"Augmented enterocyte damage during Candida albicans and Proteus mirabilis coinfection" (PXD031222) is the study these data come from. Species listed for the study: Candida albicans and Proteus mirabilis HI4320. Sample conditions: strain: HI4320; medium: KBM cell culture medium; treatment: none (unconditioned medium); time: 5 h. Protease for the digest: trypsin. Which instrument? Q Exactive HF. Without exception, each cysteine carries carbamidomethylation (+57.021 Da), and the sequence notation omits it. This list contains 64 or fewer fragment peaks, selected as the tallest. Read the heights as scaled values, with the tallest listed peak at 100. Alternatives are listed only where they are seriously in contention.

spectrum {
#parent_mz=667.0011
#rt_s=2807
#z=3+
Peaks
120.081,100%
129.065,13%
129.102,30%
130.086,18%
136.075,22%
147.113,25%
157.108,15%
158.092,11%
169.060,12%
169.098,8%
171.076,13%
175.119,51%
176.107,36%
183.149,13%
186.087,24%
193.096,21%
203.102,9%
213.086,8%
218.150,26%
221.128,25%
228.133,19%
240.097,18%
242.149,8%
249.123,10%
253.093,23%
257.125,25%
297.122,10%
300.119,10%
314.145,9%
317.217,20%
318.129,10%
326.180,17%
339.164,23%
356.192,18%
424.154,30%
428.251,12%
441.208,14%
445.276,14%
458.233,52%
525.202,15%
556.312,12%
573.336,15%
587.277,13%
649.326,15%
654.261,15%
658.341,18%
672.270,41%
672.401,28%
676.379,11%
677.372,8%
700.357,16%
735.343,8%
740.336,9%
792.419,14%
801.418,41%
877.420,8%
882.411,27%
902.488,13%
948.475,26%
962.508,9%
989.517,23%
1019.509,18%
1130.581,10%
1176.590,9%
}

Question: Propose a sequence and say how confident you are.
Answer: FTGNHDPLQSTEVQQVAK (99%)

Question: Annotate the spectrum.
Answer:
120.081: imm. F
129.102: y(1)-H2O
130.086: y(1)-NH3
147.113: y(1)
218.150: y(2)
221.128: a(2)
249.123: b(2)
300.119: STE-H2O internal
317.217: y(3)
318.129: STE internal
356.192: VQQ internal
424.154: GNHD internal
428.251: y(4)-NH3
445.276: y(4)
556.312: y(5)-NH3
573.336: y(5)
654.261: b(6)-H2O
672.270: b(6)
672.401: y(6)
882.411: b(8)
902.488: y(8)
989.517: y(9)
Looks chimeric with: GQQAFTIEPGER (2+, m/z 666.83): y(1) 175.119, b(2) 186.087, b(3) 314.145, y(4) 458.233, y(5) 587.277, y(6) 700.357, y(8) 948.475, y(9) 1019.509